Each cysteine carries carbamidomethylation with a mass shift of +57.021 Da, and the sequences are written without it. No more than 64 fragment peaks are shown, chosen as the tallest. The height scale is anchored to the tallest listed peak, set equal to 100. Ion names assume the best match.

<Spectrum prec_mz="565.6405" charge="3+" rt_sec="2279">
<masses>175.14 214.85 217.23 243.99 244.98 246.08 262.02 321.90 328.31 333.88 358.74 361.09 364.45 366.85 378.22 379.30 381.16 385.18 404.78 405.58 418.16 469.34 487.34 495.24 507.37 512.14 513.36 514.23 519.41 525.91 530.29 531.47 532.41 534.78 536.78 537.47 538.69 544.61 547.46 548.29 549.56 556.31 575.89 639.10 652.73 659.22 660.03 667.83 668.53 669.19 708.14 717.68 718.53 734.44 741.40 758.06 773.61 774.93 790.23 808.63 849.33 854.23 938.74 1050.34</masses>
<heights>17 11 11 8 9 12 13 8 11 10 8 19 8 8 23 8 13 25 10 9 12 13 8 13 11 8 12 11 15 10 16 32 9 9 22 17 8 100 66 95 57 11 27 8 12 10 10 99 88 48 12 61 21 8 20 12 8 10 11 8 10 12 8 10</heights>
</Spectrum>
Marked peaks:
175.14,y1
246.08,y2
487.34,y5
404.78,y8++
525.91,y10++
667.83,y13++
717.68,y14++
262.02,b2
361.09,b3
418.16,b4
548.29,b10++
244.98,b2-NH3
741.40,b7-NH3
243.99,b2-H2O or y5++
Proposed peptides:
- M[Oxidation]NVGQVLEAHLGIAAR: confident
Molecular formula: C72H123N23O22S; Intensity explained: 30%; Backbone bonds with an ion: 9 of 15; Protein match: DNA-directed RNA polymerase subunit beta (rpoB, B2UQY2); Position in protein: 1077-1092; Taxon: Akkermansia muciniphila; Order not fixed by the main ion series: M1-N2, Q5-V6, L7-E8, A9-H10, G12-A14

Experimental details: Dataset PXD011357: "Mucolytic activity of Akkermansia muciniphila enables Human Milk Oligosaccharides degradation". Organism(s): Akkermansia muciniphila ATCC BAA-835. Recorded for this sample: strain: Muc T (ATCC BAA-835); material: cells; genotype: wild type; medium: basal medium with 0.5% purified mucin; time: 15 h. The protease used was trypsin. Acquisition: CID on LTQ Orbitrap. Fragment m/z values are accurate only to about 0.5.